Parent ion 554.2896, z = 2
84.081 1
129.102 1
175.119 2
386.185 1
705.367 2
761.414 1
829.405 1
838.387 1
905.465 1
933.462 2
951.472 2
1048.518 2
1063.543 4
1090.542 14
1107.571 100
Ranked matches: {"RLYGNTPMR": 0.90}
Molecular formula: C47H78N16O13S | Monoisotopic mass: 1106.5655 Da | Bonds covered: 4 of 8 | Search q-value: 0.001 | From protein: Bridge-like lipid transfer protein family member 2 (BLTP2, Q14667) | Residues: 952-960 | Observed mass: 1106.565 Da
Ion assignments: 175.119 y1 | 386.185 y3-NH3 | 705.367 b6 | 838.387 y7 | 905.465 a8 | 933.462 b8 | 951.472 y8 | 1107.571 parent

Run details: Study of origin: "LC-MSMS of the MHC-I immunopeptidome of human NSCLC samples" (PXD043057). The sample derives from Homo sapiens. Sample details: material: lung tumor tissue; clinical group: non-small cell lung carcinoma; extract: MHC class I immunoprecipitation (W6/32), eluted peptides. Peptides analyzed as is, no protease digest. Instrument of acquisition: orbitrap.